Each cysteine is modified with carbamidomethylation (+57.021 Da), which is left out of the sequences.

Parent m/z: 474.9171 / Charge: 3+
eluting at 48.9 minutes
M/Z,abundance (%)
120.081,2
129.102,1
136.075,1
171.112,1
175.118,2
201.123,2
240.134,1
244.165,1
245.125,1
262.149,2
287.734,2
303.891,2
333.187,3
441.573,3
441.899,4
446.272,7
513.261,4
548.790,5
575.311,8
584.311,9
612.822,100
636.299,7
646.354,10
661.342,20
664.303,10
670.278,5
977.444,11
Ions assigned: no assignments
Peptide candidates: none found

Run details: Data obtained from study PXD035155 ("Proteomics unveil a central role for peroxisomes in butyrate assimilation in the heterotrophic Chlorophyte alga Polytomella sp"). The sample derives from Polytomella sp. SAG 198.80. Sample details: strain: SAG 198.80; material: cells; medium: HBP medium with butyrate (1 gC/L); time: exponential growth phase. Enzyme used for proteolysis: trypsin. Measured on Q Exactive HF.